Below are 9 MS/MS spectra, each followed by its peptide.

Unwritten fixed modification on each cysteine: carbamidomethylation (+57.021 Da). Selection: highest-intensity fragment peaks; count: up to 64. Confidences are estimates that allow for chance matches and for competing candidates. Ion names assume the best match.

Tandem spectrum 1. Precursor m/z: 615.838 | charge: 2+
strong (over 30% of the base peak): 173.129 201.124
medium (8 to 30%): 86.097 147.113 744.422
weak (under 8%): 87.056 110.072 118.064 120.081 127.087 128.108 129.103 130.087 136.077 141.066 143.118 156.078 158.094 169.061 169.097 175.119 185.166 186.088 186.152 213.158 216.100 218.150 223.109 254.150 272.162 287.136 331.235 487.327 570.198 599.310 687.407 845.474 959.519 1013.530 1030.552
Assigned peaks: 86.097 is imm L/I, 87.056 is imm N, 129.103 is y1-H2O, 130.087 is y1-NH3, 147.113 is y1, 158.094 is internal AN-CO, 173.129 is a2, 185.166 is internal VL-CO, 186.088 is internal AN, 201.124 is b2, 213.158 is internal VL, 216.100 is internal NT, 218.150 is y2, 254.150 is b3-H2O, 272.162 is b3, 287.136 is internal ANT, 331.235 is y3, 487.327 is y5, 687.407 is y7, 744.422 is y8, 845.474 is y9, 959.519 is y10, 1013.530 is b11, 1030.552 is y11
Best hit: SIANTGAEGVLAK
P(correct): 0.99
Chemical formula: C52H91N15O19; Precursor neutral mass: 1229.661 Da

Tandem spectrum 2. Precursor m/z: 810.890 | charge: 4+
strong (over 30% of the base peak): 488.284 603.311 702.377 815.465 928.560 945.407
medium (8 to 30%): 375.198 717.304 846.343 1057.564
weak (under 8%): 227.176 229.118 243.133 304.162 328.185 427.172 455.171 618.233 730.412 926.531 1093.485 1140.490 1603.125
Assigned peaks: 227.176 is internal LI, 229.118 is internal VE, 243.133 is internal EL, 304.162 is y2, 328.185 is internal VEV, 375.198 is y3, 455.171 is b4, 488.284 is y4, 603.311 is y5, 618.233 is b5, 702.377 is y6, 717.304 is b6, 815.465 is y7, 846.343 is b7, 928.560 is y8, 945.407 is b8
Best hit: MADHYVEVPGGTNNHNYANVELIVDIAER
P(correct): 0.90
Chemical formula: C140H214N40O47S; Precursor neutral mass: 3239.531 Da

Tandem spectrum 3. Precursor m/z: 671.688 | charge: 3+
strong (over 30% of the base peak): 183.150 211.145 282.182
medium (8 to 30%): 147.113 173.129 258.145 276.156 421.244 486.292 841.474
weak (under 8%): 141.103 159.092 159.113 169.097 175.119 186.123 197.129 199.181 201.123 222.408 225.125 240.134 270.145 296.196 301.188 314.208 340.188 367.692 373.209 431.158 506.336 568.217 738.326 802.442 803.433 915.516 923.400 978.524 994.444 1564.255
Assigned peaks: 147.113 is y1, 197.129 is a2, 225.125 is b2, 258.145 is y2-H2O, 276.156 is y2, 282.182 is internal PLA, 296.196 is a3, 340.188 is internal PIE, 421.244 is b4, 431.158 is internal PSMD, 486.292 is y4, 568.217 is internal PSMDH, 841.474 is y9, 978.524 is y10
Best hit: (pyro)-QLVPLAPSMDHGLGGAPIEK
P(correct): 0.90
Chemical formula: C90H145N23O27S; Precursor neutral mass: 2012.042 Da

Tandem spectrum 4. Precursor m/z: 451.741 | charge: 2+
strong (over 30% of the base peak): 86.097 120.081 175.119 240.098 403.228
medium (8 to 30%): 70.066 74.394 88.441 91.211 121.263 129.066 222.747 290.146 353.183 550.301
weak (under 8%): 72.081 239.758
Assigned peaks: 86.097 is imm L/I, 120.081 is imm F, 175.119 is y1, 240.098 is b2, 290.146 is y2, 353.183 is b3, 403.228 is y3, 550.301 is y4
Best hit: (pyro)-QQLFLDR
P(correct): 0.99
Chemical formula: C41H63N11O12; Precursor neutral mass: 901.467 Da

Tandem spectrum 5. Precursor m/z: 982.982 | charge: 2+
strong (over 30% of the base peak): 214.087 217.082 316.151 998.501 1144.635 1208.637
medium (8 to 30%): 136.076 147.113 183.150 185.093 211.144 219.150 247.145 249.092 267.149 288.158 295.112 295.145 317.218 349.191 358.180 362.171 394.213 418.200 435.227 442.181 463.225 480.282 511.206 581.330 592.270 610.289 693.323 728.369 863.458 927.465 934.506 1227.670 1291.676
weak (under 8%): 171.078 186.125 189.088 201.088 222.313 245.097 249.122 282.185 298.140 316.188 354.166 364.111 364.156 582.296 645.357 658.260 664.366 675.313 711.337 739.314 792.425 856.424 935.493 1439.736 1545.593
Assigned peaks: 136.076 is imm Y, 147.113 is y1, 183.150 is internal PI-CO, 189.088 is a2, 211.144 is internal PI, 217.082 is b2, 219.150 is internal VF-CO, 245.097 is internal M(ox)P, 247.145 is internal VF, 249.092 is internal M(ox)T, 267.149 is internal FF-CO, 288.158 is a3, 295.112 is internal FM(ox), 295.145 is internal FF, 298.140 is b3-H2O, 316.151 is b3, 317.218 is y3, 358.180 is internal M(ox)PI, 362.171 is internal DVF, 394.213 is internal VFF, 435.227 is a4, 442.181 is internal FFM(ox), 463.225 is b4, 480.282 is y4, 581.330 is y5, 582.296 is a5, 610.289 is b5, 664.366 is y6-CH4SO, 693.323 is b6-CH4SO, 711.337 is y6-NH3, 728.369 is y6, 739.314 is b6-H2O, 792.425 is y7-CH4SO, 856.424 is y7, 927.465 is y8, 934.506 is y9-CH4SO, 998.501 is y9, 1144.635 is y11-CH4SO, 1208.637 is y11, 1291.676 is y12-CH4SO
Best hit: TDVFFM(ox)PIAAQM(ox)TYGIK
P(correct): 0.99
Chemical formula: C90H137N19O26S2; Precursor neutral mass: 1963.949 Da

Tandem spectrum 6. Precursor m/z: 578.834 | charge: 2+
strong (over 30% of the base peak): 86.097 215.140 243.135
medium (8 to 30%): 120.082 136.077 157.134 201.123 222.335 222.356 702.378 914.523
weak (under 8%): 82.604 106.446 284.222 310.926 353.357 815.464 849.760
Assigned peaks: 86.097 is imm L/I, 215.140 is a2, 243.135 is b2, 702.378 is y6, 815.464 is y7, 914.523 is y8
Best hit: LEVLNAIQEK
P(correct): 0.90
Chemical formula: C51H89N13O17; Precursor neutral mass: 1155.653 Da

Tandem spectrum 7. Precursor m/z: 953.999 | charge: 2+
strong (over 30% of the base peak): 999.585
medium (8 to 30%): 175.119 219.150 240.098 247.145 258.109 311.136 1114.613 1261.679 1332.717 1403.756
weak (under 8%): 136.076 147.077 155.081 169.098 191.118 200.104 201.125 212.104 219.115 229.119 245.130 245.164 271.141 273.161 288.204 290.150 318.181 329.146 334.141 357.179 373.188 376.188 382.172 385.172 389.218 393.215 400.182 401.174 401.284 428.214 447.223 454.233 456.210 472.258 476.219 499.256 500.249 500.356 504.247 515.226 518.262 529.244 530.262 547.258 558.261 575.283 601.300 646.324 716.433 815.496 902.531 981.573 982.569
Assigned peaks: 175.119 is y1, 191.118 is internal AF-CO, 200.104 is internal QA, 201.125 is internal VE-CO, 219.115 is internal AF, 219.150 is a2, 229.119 is internal VE, 240.098 is internal EQ-H2O, 247.145 is b2, 258.109 is internal EQ, 271.141 is internal QAA, 288.204 is y2, 290.150 is internal AAF, 311.136 is internal EQA-H2O, 329.146 is internal EQA, 334.141 is internal AFD, 357.179 is internal VEQ, 376.188 is b3, 400.182 is internal EQAA, 401.284 is y3, 428.214 is internal VEQA, 500.356 is y4, 504.247 is b4, 558.261 is b5-NH3, 575.283 is b5, 646.324 is b6, 716.433 is y6, 815.496 is y7, 902.531 is y8, 981.573 is y9-H2O, 999.585 is y9, 1114.613 is y10, 1261.679 is y11, 1332.717 is y12, 1403.756 is y13
Best hit: FVEQAAFDPSVSEVLLR
P(correct): 0.99
Chemical formula: C87H135N21O27; Precursor neutral mass: 1905.983 Da

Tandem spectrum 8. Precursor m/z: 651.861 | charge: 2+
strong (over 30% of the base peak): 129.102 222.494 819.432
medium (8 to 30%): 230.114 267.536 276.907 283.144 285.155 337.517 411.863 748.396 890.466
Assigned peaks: 283.144 is b3-NH3, 285.155 is internal GNL, 748.396 is y7, 819.432 is y8, 890.466 is y9
Best hit: KGNLAAATNSLSR
P(correct): 0.90
Chemical formula: C53H95N19O19; Precursor neutral mass: 1301.707 Da

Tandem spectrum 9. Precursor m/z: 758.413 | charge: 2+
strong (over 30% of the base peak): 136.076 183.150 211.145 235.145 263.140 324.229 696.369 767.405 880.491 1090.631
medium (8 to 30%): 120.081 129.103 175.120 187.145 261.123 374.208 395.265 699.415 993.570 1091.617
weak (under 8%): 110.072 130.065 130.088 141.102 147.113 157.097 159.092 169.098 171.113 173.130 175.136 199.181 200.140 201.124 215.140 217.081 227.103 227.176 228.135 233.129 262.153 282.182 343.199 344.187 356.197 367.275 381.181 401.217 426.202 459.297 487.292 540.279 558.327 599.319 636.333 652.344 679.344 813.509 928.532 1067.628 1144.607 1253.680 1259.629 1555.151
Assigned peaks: 136.076 is imm Y, 141.102 is internal AP-CO, 169.098 is internal AP, 175.120 is y1, 183.150 is internal PL-CO, 199.181 is internal LI-CO, 211.145 is internal PL, 227.103 is internal PE, 227.176 is internal LI, 233.129 is internal YP-CO, 235.145 is a2, 261.123 is internal YP, 263.140 is b2, 282.182 is internal IAP, 324.229 is internal PLI, 374.208 is internal YPL, 395.265 is internal PLIA, 401.217 is y3, 426.202 is b3, 487.292 is internal YPLI, 599.319 is y5, 636.333 is b5, 679.344 is y6-NH3, 696.369 is y6, 767.405 is y7, 880.491 is y8, 993.570 is y9, 1090.631 is y10, 1253.680 is y11
Best hit: YVYPLIAPPTPER
P(correct): 0.99
Chemical formula: C73H110N16O19; Precursor neutral mass: 1514.811 Da

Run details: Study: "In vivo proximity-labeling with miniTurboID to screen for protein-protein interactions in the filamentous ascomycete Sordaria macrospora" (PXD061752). The sample derives from Sordaria macrospora. The protease used was trypsin. Data were collected on Q Exactive HF. Peaks come from MaxQuant's processed lists, in which most multiply charged fragments are given as 1+.